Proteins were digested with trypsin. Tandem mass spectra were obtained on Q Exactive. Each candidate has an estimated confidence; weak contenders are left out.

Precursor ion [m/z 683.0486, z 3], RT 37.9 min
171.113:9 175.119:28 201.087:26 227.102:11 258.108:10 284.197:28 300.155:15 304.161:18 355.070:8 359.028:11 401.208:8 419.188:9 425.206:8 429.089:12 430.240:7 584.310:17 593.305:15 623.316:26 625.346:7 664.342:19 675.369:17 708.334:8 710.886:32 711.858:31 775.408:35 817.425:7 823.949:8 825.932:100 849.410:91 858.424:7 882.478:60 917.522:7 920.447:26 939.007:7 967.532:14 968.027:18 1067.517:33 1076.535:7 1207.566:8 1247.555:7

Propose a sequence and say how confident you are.
LGIITEATVQVHRVPEER [almost certain, 99%]

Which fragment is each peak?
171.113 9 b2
175.119 28 y1
201.087 26 internal-EA
227.102 11 internal-PE
258.108 10 unknown
284.197 28 b3
300.155 15 unknown
304.161 18 y2
355.070 8 unknown
359.028 11 unknown
401.208 8 unknown
419.188 9 unknown
425.206 8 unknown
429.089 12 unknown
430.240 7 unknown
584.310 17 unknown
593.305 15 unknown
623.316 26 unknown
625.346 7 unknown
664.342 19 unknown
675.369 17 y11 2+
708.334 8 unknown
710.886 32 y12 2+
711.858 31 unknown
775.408 35 y13 2+
817.425 7 y14-NH3 2+
823.949 8 unknown
825.932 100 y14 2+
849.410 91 unknown
858.424 7 unknown
882.478 60 y15 2+
917.522 7 unknown
920.447 26 unknown
939.007 7 y16 2+
967.532 14 y17 2+
968.027 18 y17 2+ iso1
1067.517 33 unknown
1076.535 7 unknown
1207.566 8 unknown
1247.555 7 unknown
Likely also present: AGEFVEHAMFAGHAYGTPR/3 at m/z 683.32, with 258.108 [b3], 430.240 [y4], 593.305 [y5], 664.342 [y6], 858.424 [y8], 1076.535 [y10], 1207.566 [y11], 1247.555 [b12]